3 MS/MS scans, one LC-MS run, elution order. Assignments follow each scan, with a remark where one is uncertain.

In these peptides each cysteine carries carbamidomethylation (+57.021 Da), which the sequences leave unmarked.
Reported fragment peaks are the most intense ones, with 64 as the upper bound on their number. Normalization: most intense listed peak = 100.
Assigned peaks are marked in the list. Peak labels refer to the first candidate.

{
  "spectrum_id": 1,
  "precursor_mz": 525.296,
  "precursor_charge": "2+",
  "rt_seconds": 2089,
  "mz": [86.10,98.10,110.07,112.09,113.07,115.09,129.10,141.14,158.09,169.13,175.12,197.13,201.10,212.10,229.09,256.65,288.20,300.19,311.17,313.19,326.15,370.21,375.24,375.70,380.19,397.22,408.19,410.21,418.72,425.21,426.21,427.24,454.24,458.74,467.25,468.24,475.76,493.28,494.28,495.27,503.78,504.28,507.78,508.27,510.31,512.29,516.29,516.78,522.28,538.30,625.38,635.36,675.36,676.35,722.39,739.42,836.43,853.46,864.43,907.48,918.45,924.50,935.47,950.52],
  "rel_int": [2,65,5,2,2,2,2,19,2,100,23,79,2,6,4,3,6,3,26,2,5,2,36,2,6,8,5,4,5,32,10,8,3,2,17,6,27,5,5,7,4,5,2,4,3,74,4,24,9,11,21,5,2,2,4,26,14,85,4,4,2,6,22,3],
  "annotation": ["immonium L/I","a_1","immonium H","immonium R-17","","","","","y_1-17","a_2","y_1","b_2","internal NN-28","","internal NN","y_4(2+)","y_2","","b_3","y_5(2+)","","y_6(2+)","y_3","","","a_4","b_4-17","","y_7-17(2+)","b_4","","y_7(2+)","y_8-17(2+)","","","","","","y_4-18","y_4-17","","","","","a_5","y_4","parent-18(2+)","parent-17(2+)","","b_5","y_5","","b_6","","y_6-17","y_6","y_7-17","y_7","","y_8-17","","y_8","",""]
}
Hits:
* (+26.02)-VANNIHSLR [85%]
Modifications: an acetaldehyde adduct on the N-terminus
Monoisotopic mass: 1048.5778 Da
Protein: Exodeoxyribonuclease 1 (EXO1, P39875)
Protein positions: 407-415
Residues whose order the peaks leave open: none

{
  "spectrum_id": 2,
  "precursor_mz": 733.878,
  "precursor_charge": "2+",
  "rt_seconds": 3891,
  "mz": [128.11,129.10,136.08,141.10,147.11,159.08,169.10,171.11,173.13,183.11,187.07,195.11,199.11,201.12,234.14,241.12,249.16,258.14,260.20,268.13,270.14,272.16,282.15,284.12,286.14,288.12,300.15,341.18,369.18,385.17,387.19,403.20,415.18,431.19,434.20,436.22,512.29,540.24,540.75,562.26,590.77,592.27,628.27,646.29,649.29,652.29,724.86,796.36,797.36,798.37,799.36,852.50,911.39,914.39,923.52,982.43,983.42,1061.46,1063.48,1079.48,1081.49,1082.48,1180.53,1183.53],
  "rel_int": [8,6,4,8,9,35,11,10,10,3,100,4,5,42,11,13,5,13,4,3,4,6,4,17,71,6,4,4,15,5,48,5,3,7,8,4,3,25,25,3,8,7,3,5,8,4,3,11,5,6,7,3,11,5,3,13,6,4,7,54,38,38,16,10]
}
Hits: not identified

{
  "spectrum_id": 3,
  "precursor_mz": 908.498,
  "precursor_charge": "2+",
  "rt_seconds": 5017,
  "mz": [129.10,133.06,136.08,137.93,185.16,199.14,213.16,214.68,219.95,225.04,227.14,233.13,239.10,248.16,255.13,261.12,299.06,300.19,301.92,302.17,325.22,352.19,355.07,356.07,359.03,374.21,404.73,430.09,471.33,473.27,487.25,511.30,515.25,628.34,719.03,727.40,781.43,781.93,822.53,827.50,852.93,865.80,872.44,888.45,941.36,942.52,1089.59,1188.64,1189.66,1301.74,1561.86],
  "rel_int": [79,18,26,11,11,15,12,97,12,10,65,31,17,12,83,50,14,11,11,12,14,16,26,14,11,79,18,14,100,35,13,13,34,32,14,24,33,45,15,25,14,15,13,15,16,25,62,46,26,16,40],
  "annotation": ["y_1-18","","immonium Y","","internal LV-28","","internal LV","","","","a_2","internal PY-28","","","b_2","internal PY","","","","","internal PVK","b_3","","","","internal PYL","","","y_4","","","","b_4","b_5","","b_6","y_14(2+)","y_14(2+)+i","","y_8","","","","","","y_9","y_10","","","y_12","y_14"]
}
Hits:
* (+26.02)-VEPYLVFDGDAIPVKK [85%]
Modifications: an acetaldehyde adduct on the N-terminus
Monoisotopic mass: 1814.9818 Da
Protein: Exodeoxyribonuclease 1 (EXO1, P39875)
Protein positions: 71-86
Residues whose order the peaks leave open: V1-E2, G9-I12, P13-K16

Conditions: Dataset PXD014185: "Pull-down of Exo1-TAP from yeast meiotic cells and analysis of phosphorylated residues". The sample analysed here came from Saccharomyces cerevisiae. Experimental condition: strain: VBD2070; material: meiotic cells; genotype: ndt80 deletion, Exo1-TAP, inducible CDC5; treatment: CDC5 induction; time: 8 h 15 min in meiosis (1 h 15 min after CDC5 induction); medium: sporulation medium; extract: Exo1-TAP pull-down, excised gel band. Proteins were proteolysed with trypsin. The fragmentation method was HCD, and the measurements were made on Q Exactive HF-X.